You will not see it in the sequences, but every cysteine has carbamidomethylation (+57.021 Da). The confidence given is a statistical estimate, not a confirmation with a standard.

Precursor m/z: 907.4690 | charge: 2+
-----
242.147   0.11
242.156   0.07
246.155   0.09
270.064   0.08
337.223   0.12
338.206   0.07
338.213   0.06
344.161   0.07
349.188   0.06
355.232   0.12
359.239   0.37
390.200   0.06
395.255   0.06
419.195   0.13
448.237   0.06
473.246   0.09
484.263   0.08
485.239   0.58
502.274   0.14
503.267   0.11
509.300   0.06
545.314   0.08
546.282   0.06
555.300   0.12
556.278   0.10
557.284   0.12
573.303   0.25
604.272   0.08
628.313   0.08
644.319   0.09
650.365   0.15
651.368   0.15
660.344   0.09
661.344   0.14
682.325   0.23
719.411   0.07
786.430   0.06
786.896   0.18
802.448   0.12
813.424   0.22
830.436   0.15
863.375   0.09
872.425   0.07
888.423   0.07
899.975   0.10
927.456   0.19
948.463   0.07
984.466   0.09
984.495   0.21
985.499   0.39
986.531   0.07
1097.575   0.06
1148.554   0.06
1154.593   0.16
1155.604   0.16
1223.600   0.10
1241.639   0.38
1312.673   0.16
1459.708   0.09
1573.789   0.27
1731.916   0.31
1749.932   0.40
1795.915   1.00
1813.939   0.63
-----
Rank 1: QILM(ox)ASGIGNYYQIAR, very high, 99%
Mods: oxidation on M4
Elemental formula: C80H128N22O24S
Source protein: Aspartate--tRNA ligase, mitochondrial (msd1, O94242)
Species: Schizosaccharomyces pombe
Residues whose order the peaks leave open: Q1-I2, Y12-Q13, A15-R16
Peak labels: 485.239 -> b4-17, 1241.639 -> y11, 359.239 -> y3, 573.303 -> b5, 813.424 -> y6, 984.495 -> y8, 927.456 -> y7, 786.896 -> y14^2, 1155.604 -> y10 M+1, 1154.593 -> y10, 1312.673 -> y12, 830.436 -> b8, 650.365 -> y5, 502.274 -> b4, 419.195 -> internal LM(ox)AS, 802.448 -> a8, 337.223 -> b3-18, 355.232 -> b3, 555.300 -> b5-18, 242.147 -> b2, 556.278 -> b5-17, 1223.600 -> y11-18, 246.155 -> y2, 660.344 -> b6, 1459.708 -> y13, 545.314 -> a5, 484.263 -> b4-18, 338.206 -> b3-17, 1097.575 -> y9

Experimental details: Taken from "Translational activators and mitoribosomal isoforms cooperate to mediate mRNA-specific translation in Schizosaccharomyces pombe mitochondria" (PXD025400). The analysed material came from Schizosaccharomyces pombe 927. Sample details: material: mitochondria; extract: anti-cMyc immunoprecipitate. Protein digestion was performed with trypsin. For these measurements the instrument was timsTOF Pro.